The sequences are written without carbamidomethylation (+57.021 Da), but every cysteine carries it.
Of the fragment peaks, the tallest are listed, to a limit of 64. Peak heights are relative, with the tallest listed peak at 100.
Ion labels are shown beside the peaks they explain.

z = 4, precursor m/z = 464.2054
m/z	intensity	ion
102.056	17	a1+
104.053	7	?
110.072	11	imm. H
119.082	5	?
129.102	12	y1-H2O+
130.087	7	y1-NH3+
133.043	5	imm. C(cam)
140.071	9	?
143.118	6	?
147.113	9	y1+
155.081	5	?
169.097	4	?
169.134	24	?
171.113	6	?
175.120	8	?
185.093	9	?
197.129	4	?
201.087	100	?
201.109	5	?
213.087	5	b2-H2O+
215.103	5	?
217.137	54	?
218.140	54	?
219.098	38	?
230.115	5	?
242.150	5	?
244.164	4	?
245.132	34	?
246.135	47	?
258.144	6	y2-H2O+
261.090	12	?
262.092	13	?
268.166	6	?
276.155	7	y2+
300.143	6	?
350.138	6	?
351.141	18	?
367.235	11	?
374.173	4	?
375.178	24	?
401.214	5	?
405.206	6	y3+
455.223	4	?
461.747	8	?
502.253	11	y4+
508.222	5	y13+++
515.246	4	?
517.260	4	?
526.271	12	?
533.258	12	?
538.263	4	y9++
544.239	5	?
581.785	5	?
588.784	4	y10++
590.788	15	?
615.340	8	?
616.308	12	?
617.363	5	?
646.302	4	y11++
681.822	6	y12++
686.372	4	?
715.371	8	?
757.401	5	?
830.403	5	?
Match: ETTCADTHGLHEPEEK (good, 90%)
Modifications: only the fixed ones
Formula: C75H116N22O31S
Calculated mass: 1852.7898 Da
Matched intensity: 15%
Bond coverage: 9 of 15
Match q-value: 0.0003
From protein: BDP1ral transcription factor IIIB subunit (BDP1, A0A8V0YAS3)
Location: 684-699
Neutral mass: 1852.792 Da
Residues whose order the peaks leave open: E1-T3, H8-E12

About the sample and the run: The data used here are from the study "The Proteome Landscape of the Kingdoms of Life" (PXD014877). The sample: organism: Gallus gallus; fraction: high-pH fraction 7. Digestion enzyme: trypsin. The peptide ions were fragmented by HCD; the mass spectrometer was Q Exactive.